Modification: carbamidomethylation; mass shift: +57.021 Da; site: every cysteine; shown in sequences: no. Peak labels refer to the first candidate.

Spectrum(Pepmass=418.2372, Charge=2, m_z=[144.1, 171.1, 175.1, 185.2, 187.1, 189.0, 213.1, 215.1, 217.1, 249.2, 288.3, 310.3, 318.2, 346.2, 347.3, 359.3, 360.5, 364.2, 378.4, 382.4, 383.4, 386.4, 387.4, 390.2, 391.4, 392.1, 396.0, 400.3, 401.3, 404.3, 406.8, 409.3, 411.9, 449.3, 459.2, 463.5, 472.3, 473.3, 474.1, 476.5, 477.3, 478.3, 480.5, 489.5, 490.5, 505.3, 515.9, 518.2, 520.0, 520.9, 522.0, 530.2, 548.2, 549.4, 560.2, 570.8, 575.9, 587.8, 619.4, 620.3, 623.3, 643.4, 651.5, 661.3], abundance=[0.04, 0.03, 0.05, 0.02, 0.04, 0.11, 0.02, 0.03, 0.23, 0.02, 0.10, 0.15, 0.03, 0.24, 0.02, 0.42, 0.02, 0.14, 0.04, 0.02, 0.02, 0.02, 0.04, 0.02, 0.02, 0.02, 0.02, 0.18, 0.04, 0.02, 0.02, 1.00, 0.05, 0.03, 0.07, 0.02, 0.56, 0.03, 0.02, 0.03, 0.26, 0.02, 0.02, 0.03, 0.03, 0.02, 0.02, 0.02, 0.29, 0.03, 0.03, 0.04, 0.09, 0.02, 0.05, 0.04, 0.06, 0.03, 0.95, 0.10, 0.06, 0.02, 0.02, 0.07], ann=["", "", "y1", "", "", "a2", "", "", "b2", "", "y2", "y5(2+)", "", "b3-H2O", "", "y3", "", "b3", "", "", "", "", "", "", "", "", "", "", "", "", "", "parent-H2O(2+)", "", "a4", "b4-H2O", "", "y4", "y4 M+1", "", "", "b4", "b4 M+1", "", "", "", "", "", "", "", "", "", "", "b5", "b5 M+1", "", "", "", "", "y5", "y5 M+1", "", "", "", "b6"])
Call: DTFIAIR
Conf.: 99%
Also possible: none found
Modified residues: none
Formula: C38H62N10O11
Calculated monoisotopic mass: 834.4600 Da
Mass error: -0.1 ppm
Explained intensity: 74%
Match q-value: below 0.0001
Stretches of unproven order: D1-T2

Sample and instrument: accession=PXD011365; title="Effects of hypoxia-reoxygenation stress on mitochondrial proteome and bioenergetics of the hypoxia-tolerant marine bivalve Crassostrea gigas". Species of origin: Magallana gigas. The sample: material: gill mitochondria; extract: phosphoprotein-enriched mitochondrial proteins. Digested with trypsin. Expect fragment mass errors of up to 0.5 m/z.